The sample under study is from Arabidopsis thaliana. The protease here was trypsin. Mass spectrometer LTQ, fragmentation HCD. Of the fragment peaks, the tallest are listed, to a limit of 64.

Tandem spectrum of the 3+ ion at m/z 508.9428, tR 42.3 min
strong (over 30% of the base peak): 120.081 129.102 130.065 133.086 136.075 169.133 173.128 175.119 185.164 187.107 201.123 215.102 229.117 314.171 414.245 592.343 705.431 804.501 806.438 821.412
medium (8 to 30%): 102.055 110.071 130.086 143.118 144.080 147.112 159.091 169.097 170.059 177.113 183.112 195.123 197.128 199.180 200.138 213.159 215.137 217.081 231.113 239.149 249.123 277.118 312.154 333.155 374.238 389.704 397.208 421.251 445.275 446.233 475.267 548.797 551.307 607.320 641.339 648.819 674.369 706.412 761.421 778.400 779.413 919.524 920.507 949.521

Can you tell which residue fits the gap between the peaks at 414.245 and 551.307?
The distance between the peaks is 137.062, which fits the residue mass of histidine (H), 137.059.

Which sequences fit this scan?
ISEVFGIDIHPAAR
Conf.: secure

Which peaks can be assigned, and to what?
201.123 [b2], 120.081 [F immonium], 414.245 [y4], 175.119 [y1], 173.128 [a2], 110.071 [H immonium], 312.154 [b3-H2O], 779.413 [y7], 183.112 [b2-H2O], 102.055 [E immonium], 551.307 [y5], 548.797 [y10(2+)], 475.267 [y9(2+)], 949.521 [y9]

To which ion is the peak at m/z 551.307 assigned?
m/z: 551.307 | Ion: y5 | Description: the last 5 residues (HPAAR), charge 1+